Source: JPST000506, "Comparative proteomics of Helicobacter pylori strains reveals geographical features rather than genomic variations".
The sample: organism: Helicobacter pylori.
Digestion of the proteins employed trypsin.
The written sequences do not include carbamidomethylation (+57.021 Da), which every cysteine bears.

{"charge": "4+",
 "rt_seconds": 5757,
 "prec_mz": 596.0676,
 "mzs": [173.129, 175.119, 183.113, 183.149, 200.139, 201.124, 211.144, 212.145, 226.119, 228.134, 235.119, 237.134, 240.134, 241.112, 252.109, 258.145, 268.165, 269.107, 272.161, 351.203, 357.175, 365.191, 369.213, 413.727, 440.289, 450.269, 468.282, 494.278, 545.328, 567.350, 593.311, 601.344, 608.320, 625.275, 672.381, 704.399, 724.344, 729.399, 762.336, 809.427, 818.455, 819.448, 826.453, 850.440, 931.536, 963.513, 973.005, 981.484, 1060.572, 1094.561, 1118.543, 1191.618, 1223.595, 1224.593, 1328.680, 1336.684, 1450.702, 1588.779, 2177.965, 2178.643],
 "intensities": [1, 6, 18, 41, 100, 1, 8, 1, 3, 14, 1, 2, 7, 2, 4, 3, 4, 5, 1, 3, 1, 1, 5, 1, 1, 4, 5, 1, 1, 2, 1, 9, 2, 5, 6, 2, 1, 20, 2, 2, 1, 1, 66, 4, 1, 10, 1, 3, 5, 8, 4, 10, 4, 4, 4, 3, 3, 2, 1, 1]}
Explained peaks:
a2: 200.139
y9: 826.453
IP-28 internal: 183.149
y8: 729.399
TV-18 internal: 183.113
b2: 228.134
y10: 963.513
y6: 601.344
IP internal: 211.144
y11: 1094.561
GTV-18 internal: 240.134
y1: 175.119
y7: 672.381
PIGTV internal: 468.282
MH internal: 269.107
PIGT internal: 369.213
y12 isotope: 1224.593
PIG internal: 268.165
y12: 1223.595
HN internal: 252.109
y14: 1450.702
GTV internal: 258.145
y13: 1336.684
PGA internal: 226.119
PIGTVV internal: 567.350
VH internal: 237.134
MH-28 internal: 241.112
y9-17: 809.427
y9^2+: 413.727
HNI internal: 365.191
TV internal: 201.124
NIE internal: 357.175
IGT internal: 272.161
HP internal: 235.119
TV-28 internal: 173.129
b9: 931.536
Putative peptide: NIPIGTVVHNIEMHPGAGGQLAR, probability 99%
Modifications: none; Monoisotopic mass: 2380.2434 Da; Precursor mass error: -0.9 ppm; Explained intensity: 86%; Source protein: Large ribosomal subunit protein uL2 (rplB, P56030); Position in protein: 135-157; Organism: Helicobacter pylori; Order taken from the database: N1-I2, P3-H9, G18-A22